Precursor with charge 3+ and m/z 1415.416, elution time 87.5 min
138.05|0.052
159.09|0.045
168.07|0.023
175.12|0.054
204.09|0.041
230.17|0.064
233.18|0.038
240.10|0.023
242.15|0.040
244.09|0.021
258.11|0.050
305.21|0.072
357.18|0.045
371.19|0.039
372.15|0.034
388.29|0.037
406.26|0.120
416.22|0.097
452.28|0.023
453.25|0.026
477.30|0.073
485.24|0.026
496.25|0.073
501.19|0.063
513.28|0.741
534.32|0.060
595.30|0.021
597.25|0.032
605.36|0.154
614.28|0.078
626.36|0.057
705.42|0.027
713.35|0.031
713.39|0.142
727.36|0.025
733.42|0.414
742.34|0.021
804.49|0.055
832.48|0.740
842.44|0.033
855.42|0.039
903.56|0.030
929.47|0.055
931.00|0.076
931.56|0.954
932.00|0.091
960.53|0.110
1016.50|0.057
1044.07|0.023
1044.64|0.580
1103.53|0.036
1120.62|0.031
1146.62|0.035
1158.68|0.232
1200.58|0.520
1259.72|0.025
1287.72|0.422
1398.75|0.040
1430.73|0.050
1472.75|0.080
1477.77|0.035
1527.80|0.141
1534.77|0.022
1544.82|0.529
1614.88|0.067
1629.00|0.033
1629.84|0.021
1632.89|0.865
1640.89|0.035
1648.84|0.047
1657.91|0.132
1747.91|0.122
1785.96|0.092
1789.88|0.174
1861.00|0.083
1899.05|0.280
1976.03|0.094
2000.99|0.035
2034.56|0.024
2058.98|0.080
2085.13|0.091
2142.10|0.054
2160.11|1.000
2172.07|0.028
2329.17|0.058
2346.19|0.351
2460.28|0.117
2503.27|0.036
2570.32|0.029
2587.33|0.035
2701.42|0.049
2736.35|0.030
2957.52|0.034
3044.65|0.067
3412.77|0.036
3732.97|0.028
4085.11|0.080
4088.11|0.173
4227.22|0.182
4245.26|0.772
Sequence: [+304.2071]-TAGAQVVLNEQELQLWPSDLDK[+304.2071]PSSSESLPPGSR
Assignment confidence: 99%
Elemental formula: C173[13C]14H301N45[15N]4O62
Theoretical neutral mass: 4243.2258 Da
Bond coverage: 29 of 33
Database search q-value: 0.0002
Protein: 2',3'-cyclic-nucleotide 3'-phosphodiesterase (Cnp, P13233)
Location: 294-327
Order not fixed by the main ion series: Q11-E12, P17-S18, P31-S33
Peak annotations: 159.09 = immonium W; 175.12 = y1; 240.10 = internal EQ-H2O; 242.15 = internal LQ; 244.09 = internal NE; 258.11 = internal EQ; 305.21 = tag ion; 357.18 = internal LNE; 371.19 = internal QEL; 372.15 = internal NEQ; 406.26 = b1; 416.22 = y4; 477.30 = b2; 485.24 = internal LNEQ; 496.25 = y5-NH3; 501.19 = internal NEQE; 513.28 = y5; 534.32 = b3; 605.36 = b4; 626.36 = y6; 705.42 = a5; 713.39 = y7; 733.42 = b5; 804.49 = a6; 832.48 = b6; 842.44 = y8; 903.56 = a7; 929.47 = y9; 931.00 = y15++; 931.56 = b7; 960.53 = internal PSDLDK[+304.2071]; 1016.50 = y10; 1044.64 = b8; 1103.53 = y11; 1158.68 = b9; 1200.58 = y12; 1259.72 = a10; 1287.72 = b10; 1398.75 = b11-NH3; 1527.80 = b12-NH3; 1534.77 = y25-H2O++; 1544.82 = b12; 1614.88 = b24++; 1632.89 = y13; 1640.89 = b13-NH3; 1648.84 = y27-NH3++; 1657.91 = b13; 1747.91 = y14; 1785.96 = b14; 1861.00 = y15; 1899.05 = b15; 1976.03 = y16; 2085.13 = b16; 2142.10 = y18-H2O; 2160.11 = y18; 2329.17 = y19-NH3; 2346.19 = y19; 2570.32 = y21-NH3; 2587.33 = y21; 2957.52 = y24; 3044.65 = b22; 3412.77 = y28

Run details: Organism of origin: Rattus norvegicus. Conditions of this sample: material: hippocampus; time: young adult (8 weeks old at start); tmt mix: ethanol gavage and water gavage rats; fraction: 23. Peptides were produced with trypsin as the protease. Mass spectrometer: Q Exactive HF.